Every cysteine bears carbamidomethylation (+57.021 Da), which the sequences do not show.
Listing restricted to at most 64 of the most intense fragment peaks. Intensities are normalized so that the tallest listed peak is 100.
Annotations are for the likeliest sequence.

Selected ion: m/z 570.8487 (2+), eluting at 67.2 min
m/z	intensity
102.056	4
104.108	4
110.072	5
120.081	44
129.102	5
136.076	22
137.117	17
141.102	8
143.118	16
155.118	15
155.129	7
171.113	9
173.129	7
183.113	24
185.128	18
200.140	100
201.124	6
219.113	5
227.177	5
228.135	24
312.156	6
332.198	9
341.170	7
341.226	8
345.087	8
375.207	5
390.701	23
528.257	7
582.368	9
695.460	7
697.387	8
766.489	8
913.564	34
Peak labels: 200.140 a2; 120.081 F immonium; 913.564 y8; 228.135 b2; 185.128 internal AI; 137.117 y1-H2O; 332.198 internal IFA; 582.368 y5; 341.226 y3; 766.489 y7; 155.129 y1; 695.460 y6; 375.207 b3; 227.177 internal IL; 219.113 internal FA
Peptide: NIFAILQSVK(+8)
Posterior probability: 0.99
Modifications: a heavy SILAC label on K10
Calculated mass: 1139.6794 Da
Matched intensity: 62%
Bonds covered: 6 of 9
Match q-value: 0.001
Protein match: Parafibromin (CDC73, Q6P1J9)
Residues: 248-257
Precursor neutral mass: 1139.683 Da
Residues the ladder does not order: N1-I2, L6-Q7, S8-V9

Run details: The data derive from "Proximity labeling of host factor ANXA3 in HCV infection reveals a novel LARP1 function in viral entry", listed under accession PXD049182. Sample details: organism: Homo sapiens; hepatitis C virus; strain: Huh7.5; material: cell lysate streptavidin pull-down; extract: biotinylated proteins, streptavidin enrichment, in-gel trypsin digest. Protease: trypsin. The spectra come from Q Exactive, and fragmentation was by HCD.